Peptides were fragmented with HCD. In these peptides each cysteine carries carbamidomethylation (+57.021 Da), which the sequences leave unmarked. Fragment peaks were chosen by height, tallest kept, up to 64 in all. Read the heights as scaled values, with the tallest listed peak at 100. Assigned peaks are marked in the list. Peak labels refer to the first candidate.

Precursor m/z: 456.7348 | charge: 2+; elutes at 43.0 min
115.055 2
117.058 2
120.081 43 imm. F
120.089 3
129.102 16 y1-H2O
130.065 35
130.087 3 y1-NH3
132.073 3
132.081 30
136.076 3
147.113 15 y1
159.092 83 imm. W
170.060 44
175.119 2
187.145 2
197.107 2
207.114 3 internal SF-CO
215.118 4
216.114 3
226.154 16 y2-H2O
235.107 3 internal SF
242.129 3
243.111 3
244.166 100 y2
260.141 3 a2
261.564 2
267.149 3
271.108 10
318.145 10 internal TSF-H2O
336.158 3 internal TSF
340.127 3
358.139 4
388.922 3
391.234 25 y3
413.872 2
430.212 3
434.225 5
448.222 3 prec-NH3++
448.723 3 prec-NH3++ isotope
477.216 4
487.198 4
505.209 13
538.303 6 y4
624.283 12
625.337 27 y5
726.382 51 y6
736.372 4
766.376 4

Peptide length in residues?
7 residues.

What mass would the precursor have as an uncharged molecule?
Using (m/z − 1.00728) × 2, the mass is 911.455 Da.

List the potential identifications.
WTSFFPK 99%

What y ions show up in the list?
y1, y2, y3, y4, y5 and y6.

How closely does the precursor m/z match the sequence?
Referenced to the computed m/z of 456.7343, the error is +1.0 ppm.

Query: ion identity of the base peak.
That's y2 at m/z 244.166, in other words the last 2 residues (PK), charge 1+.

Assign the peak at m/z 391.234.
The annotation at m/z 391.234 is y3, which stands for the last 3 residues (FPK), charge 1+.